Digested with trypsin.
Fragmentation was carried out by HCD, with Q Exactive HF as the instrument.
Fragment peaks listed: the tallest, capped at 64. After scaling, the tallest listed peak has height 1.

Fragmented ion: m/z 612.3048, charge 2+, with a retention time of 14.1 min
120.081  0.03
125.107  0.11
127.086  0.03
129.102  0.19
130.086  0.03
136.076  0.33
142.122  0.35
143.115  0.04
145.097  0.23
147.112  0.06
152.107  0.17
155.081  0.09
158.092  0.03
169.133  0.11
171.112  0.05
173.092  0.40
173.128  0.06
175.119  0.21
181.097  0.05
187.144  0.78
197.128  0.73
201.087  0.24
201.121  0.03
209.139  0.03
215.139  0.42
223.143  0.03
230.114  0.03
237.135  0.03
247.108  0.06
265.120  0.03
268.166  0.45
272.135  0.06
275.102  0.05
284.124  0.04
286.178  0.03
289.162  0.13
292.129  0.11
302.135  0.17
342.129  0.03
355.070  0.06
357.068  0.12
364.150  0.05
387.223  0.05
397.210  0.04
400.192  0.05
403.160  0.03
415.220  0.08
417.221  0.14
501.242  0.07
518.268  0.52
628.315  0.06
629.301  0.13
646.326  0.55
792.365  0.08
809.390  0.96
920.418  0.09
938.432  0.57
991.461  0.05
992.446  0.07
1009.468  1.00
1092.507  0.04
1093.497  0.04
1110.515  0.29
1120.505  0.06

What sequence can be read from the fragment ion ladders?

Precursor at m/z 612.3048 and 2+, hence neutral mass 1222.595 Da.

The y-ion series, read from the C-terminus, with a start of 19.018 (water plus a proton):
y1 175.119: +156.101 = R
y2 289.162: +114.043 = N
y3 417.221: +128.059 = Q
y4 518.268: +101.047 = T
y5 646.326: +128.058 = Q
y6 809.390: +163.064 = Y
y7 938.432: +129.042 = E
y8 1009.468: +71.036 = A
y9 1110.515: +101.047 = T
Gap from the last y ion to MH+: 113.09 = L/I

With a proton (1.007) as the starting point, the b ladder from the N-terminus reads:
b2 215.139: +214.132 = a gap that fits L/I + T (order open)
b3 286.178: +71.039 = A
b4 415.220: +129.042 = E

The peptide in the match is LTAEYQTQNR, at 1222.594 Da by calculation. The mass differences alone cannot distinguish L from I.

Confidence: very high, 99%
Marked peaks: 175.119 = y1, 289.162 = y2, 417.221 = y3, 518.268 = y4, 646.326 = y5, 809.390 = y6, 938.432 = y7, 1009.468 = y8, 1110.515 = y9, 215.139 = b2, 286.178 = b3, 415.220 = b4, 158.092 = y1-NH3, 272.135 = y2-NH3, 400.192 = y3-NH3, 501.242 = y4-NH3, 628.315 = y5-H2O, 629.301 = y5-NH3, 792.365 = y6-NH3, 920.418 = y7-H2O, 991.461 = y8-H2O, 992.446 = y8-NH3, 1092.507 = y9-H2O, 1093.497 = y9-NH3, 197.128 = b2-H2O, 268.166 = b3-H2O, 397.210 = b4-H2O, 187.144 = a2, 387.223 = a4, 145.097 = int. TA-CO, 155.081 = int. TA-H2O, 173.092 = int. TA, 201.087 = int. AE, 230.114 = int. QT, 284.124 = int. TAE-H2O, 292.129 = int. YQ, 302.135 = int. TAE, 364.150 = int. AEY, 136.076 = Y immonium